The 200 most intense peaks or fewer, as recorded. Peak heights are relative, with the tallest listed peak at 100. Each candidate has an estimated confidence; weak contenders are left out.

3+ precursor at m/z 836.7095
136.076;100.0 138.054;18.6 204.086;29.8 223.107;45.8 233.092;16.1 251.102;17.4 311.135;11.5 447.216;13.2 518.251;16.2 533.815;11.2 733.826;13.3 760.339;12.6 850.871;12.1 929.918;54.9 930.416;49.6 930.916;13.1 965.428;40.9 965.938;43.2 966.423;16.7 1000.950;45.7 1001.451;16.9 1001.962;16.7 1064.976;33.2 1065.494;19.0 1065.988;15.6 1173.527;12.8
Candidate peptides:
1. YSEGAAAGTEDAERAPVEADAGGGQ[Deamidated]K [85%]
Precursor error: +0.7 ppm | Share of listed intensity explained: 74% | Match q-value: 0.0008 | Neutral mass: 2507.107 Da | Residues the ladder does not order: Y1-S2, G4-A5, G8-T9, E10-D20, G22-K26
Ions assigned:
y5	447.216
y6	518.251
y17++	850.871
y19++	929.918
y20++	965.428
y21++	1000.950
y23++	1064.976
b2	251.102
b2-H2O	233.092
a2	223.107
imm(Y)	136.076
y19++ M+1	930.416
y19++ M+2	930.916
y20++ M+1	965.938
y21++ M+1	1001.451

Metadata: Experimental condition: organism: Mycobacterium smegmatis; material: cell lysate immunoprecipitate; treatment: anti-FLAG pull-down; time: 12 h growth. The proteins underwent trypsin digestion. The peptide ions were fragmented by HCD; the mass spectrometer was orbitrap.